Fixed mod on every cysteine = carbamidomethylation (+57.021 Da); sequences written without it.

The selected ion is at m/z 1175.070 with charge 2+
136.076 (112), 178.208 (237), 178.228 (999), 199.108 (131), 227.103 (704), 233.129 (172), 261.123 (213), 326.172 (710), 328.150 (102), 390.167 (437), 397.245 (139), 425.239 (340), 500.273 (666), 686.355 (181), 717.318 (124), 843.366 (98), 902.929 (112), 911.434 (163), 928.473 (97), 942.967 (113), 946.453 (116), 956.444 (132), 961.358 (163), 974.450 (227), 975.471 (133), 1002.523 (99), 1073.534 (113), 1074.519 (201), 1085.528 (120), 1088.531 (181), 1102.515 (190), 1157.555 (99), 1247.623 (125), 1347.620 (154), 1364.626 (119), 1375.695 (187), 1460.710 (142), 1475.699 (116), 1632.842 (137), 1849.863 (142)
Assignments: 500.273 (y5+), 686.355 (y6+), 1002.523 (y9+), 1247.623 (y12+), 1375.695 (y14+), 1632.842 (y17+), 261.123 (b2+), 390.167 (b3+), 717.318 (b6+), 974.450 (b9+), 1102.515 (b11+), 1347.620 (b14+), 1475.699 (b15+), 1849.863 (b18+), 843.366 (b8-H2O+), 956.444 (b9-H2O+), 233.129 (a2+), 946.453 (a9+), 1074.519 (a11+), 199.108 (PT internal), 227.103 (PE internal), 326.172 (PEV internal), 328.150 (EPT internal), 425.239 (PEVV internal), 136.076 (immonium Y)
Candidate: YPEPTEGSIGASSAKTSWPEVVG (highly likely)
PTMs: none
Formula: C104H157N25O37
Backbone bonds with an ion: 9 of 22
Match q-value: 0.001
Protein: Uncharacterized protein (A0A8I6WML8)
Precursor neutral mass: 2348.125 Da
Residues whose order the peaks leave open: Y1-P2, P4-E6, G7-I9, G10-A11, S12-A14, T16-S17, P19-G23

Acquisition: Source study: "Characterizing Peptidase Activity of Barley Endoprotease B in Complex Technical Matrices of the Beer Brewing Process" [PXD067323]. Species in the dataset: Hordeum vulgare subsp. vulgare and Komagataella phaffii. No enzymatic digestion preceded the measurement of these peptides. The peptide ions were fragmented by HCD; the mass spectrometer was Orbitrap Fusion Lumos.